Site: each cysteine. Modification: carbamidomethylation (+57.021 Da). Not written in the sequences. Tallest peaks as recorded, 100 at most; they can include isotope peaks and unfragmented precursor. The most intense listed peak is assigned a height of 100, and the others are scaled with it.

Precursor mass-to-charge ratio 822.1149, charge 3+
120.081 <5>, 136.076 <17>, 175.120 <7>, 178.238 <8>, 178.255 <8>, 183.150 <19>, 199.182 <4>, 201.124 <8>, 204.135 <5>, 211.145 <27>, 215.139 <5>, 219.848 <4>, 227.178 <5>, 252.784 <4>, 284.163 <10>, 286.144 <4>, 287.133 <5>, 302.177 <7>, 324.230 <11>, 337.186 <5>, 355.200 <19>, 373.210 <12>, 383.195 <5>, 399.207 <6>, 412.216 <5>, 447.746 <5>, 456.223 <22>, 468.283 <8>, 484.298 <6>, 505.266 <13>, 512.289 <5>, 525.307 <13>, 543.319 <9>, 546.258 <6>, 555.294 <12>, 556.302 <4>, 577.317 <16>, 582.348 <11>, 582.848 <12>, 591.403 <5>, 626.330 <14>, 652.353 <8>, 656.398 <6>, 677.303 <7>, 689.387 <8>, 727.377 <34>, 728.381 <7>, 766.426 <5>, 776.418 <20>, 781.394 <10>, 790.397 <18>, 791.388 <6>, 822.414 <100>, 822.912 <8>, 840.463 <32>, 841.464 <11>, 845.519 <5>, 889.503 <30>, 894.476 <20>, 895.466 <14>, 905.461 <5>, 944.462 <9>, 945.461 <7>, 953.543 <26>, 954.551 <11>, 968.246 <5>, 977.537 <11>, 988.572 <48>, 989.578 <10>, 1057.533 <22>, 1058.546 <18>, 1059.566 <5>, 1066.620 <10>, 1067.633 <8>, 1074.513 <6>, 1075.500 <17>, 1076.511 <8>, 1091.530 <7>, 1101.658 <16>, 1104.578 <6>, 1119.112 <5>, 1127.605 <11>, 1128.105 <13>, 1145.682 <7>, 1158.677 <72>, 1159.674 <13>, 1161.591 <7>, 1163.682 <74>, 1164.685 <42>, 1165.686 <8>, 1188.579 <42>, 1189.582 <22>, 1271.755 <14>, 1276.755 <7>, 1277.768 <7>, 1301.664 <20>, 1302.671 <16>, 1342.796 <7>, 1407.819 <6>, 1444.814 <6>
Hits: {"IPPGFPGVEYMLPLLLTAVHDGK": "99%"}
Calculated mass: 2463.3236 Da
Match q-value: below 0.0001
Residues the ladder does not order: I1-P2, P3-F5, P6-E9, H20-D21, G22-K23
Assigned peaks: 204.135 y2, 456.223 y4, 555.294 y5, 626.330 y6, 727.377 y7, 840.463 y8, 953.543 y9, 1066.620 y10, 1163.682 y11, 582.348 y11(2+), 1276.755 y12, 1407.819 y13, 1127.605 y21(2+), 211.145 b2, 512.289 b5, 894.476 b9, 1057.533 b10, 1188.579 b11, 1301.664 b12, 412.216 y8-NH3(2+), 525.307 y10-NH3(2+), 1145.682 y11-H2O, 183.150 a2, 199.182 internal LL-CO, 215.139 internal LT, 227.178 internal LL, 324.230 internal LPL, 383.195 internal PGVE, 399.207 internal PPGF, 546.258 internal PGVEY, 677.303 internal PGVEYM, 120.081 immonium F, 136.076 immonium Y, 556.302 y5 13C, 582.848 y11(2+) 13C, 728.381 y7 13C, 841.464 y8 13C, 954.551 y9 13C, 1128.105 y21(2+) 13C, 1164.685 y11 13C, 1165.686 y11 13C2, 1189.582 b11 13C, 1277.768 y12 13C, 1302.671 b12 13C

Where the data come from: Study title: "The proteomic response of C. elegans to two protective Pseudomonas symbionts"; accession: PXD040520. The sample was taken from Caenorhabditis elegans. The digestion used trypsin. Peptides were fragmented with HCD and the spectra were recorded on Orbitrap Fusion Lumos.